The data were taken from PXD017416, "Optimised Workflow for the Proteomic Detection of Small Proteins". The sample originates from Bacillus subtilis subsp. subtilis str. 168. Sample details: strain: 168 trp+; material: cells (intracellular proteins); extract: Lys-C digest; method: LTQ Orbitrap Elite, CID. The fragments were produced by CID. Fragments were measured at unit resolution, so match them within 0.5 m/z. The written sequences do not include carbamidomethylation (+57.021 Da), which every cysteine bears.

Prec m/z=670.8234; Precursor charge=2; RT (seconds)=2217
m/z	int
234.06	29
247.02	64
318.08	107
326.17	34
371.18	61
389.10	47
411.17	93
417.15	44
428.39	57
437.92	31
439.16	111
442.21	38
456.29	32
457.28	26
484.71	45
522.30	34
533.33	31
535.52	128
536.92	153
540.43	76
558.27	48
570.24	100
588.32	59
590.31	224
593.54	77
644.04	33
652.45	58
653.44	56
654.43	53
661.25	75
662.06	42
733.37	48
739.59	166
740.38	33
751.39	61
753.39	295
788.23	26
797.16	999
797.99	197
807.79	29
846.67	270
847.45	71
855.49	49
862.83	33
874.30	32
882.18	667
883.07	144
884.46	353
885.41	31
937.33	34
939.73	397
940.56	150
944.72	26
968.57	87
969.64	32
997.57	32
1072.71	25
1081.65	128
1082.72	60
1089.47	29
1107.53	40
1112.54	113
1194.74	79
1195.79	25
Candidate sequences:
#1 EVDIMYGEGISK 0.99
Mods: none | Calculated mass: 1339.6330 Da | Matched intensity: 24% | Bond coverage: 8 of 11 | Protein match: Protein RecA (recA, P16971) | Termini: one end was not made by the enzyme | Residues the ladder does not order: E1-V2, G9-I10, S11-K12
Matched peaks:
y2	234.06
y5	533.33
y6	590.31
y7	753.39
y8	884.46
y9	997.57
y10	1112.54
b4	457.28
b5	588.32
b6	751.39
b8	937.33
b10	1107.53
b3-18	326.17
b4-18	439.16
b5-18	570.24
b6-18	733.37
b10-18	1089.47
y8 iso1	885.41